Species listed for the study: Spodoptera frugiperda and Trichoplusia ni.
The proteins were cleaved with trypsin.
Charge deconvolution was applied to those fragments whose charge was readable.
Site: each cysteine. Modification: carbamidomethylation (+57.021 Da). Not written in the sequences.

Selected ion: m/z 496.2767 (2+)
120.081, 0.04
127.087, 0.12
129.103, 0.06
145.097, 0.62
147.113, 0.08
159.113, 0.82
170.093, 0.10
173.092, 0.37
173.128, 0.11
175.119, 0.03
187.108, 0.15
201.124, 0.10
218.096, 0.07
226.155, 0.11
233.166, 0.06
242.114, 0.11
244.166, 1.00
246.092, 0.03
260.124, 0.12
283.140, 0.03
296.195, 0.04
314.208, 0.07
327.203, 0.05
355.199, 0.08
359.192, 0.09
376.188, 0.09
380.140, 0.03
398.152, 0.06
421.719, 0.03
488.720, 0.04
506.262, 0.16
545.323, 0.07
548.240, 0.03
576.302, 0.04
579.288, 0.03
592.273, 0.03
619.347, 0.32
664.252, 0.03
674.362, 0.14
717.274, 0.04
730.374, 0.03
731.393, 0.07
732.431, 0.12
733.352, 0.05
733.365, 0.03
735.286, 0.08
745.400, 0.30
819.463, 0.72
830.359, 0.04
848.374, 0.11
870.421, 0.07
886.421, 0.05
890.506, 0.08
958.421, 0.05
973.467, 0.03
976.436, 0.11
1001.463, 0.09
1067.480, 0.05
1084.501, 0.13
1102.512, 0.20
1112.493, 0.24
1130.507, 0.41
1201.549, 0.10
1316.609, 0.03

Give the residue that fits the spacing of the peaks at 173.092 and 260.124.
The spacing of 87.032 matches serine (S), whose residue mass is 87.032.

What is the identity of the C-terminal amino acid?
K, that is, lysine.

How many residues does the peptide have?
9 residues.

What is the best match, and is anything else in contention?
* TASLLFDPK (secure, 99%)

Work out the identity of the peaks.
120.081 [F immonium]; 129.103 [y1-H2O]; 145.097 [a2]; 147.113 [y1]; 173.092 [b2]; 173.128 [int SL-CO]; 201.124 [int SL]; 226.155 [y2-H2O]; 242.114 [b3-H2O]; 244.166 [y2]; 260.124 [b3]; 296.195 [int SLL-H2O]; 314.208 [int SLL]; 355.199 [b4-H2O]; 359.192 [y3]; 376.188 [int LFD]; 506.262 [y4]; 619.347 [y5]; 730.374 [b7-H2O]; 732.431 [y6]; 819.463 [y7]; 890.506 [y8]